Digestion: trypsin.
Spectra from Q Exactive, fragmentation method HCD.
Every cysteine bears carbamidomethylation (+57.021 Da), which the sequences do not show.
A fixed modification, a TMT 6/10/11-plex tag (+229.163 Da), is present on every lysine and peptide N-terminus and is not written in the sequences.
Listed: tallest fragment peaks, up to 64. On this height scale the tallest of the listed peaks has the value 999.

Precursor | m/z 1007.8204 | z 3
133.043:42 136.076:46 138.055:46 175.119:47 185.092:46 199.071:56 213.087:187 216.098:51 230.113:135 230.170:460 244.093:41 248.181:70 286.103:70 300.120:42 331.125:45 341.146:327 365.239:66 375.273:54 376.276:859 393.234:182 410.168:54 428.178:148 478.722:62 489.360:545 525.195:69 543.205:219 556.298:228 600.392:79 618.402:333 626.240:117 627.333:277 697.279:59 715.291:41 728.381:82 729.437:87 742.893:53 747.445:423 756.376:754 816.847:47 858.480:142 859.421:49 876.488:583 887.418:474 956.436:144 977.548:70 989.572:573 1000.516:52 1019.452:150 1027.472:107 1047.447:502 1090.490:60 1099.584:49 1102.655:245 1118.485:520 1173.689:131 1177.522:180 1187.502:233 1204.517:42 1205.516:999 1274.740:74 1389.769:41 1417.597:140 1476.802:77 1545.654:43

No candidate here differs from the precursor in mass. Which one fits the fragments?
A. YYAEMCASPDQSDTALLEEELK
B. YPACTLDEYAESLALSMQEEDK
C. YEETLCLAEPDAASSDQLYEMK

A = YYAEMCASPDQSDTALLEEELK.

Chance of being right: 99%
Annotation: 376.276: y1, 489.360: y2, 618.402: y3, 747.445: y4, 876.488: y5, 989.572: y6, 1102.655: y7, 1173.689: y8, 1274.740: y9, 1389.769: y10, 1476.802: y11, 393.234: b1, 556.298: b2, 627.333: b3, 756.376: b4, 887.418: b5, 1047.447: b6, 1118.485: b7, 1205.516: b8, 1417.597: b10, 1545.654: b11, 600.392: y3-H2O, 729.437: y4-H2O, 858.480: y5-H2O, 1187.502: b8-H2O, 365.239: a1, 728.381: a4, 859.421: a5, 1019.452: a6, 1090.490: a7, 1177.522: a8, 185.092: internal SP, 213.087: internal PD, 216.098: internal QS, 244.093: internal DQ, 300.120: internal SPD, 331.125: internal DQS, 341.146: internal PDQ, 428.178: internal SPDQ, 543.205: internal PDQSD, 133.043: imm C(cam), 136.076: imm Y, 230.170: tag ion